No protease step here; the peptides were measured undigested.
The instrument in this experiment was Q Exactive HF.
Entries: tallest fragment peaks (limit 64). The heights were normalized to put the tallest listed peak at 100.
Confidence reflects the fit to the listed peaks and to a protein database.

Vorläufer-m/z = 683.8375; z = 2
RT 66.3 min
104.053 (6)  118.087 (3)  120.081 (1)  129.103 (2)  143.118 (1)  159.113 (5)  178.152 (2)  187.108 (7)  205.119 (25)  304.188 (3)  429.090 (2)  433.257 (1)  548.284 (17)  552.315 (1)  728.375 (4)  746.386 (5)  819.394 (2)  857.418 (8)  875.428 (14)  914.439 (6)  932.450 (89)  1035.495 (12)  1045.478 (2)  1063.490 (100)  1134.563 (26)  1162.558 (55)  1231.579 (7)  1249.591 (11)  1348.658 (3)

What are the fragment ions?
y1 +V: 118.087
y2 +S: 205.119
y3 +V: 304.188
y8: 819.394
b3 +RLY: 433.257
b4 +D: 548.284
b6 +PT: 746.386
b7 +E: 875.428
b8 +G: 932.450
b9 +M: 1063.490
b10 +V: 1162.558
b11 +S: 1249.591
y2-H2O: 187.108
b6-H2O: 728.375
b7-H2O: 857.418
b8-H2O: 914.439
b9-H2O: 1045.478
b11-H2O: 1231.579
a9: 1035.495
a10: 1134.563
imm(M): 104.053

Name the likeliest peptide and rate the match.
1) RLYDPTEGMVSV - 0.99

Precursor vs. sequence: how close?
The theoretical value, m/z 683.8372, yields a relative error of +0.4 ppm.

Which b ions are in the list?
b3, b4, b6, b7, b8, b9, b10 and b11.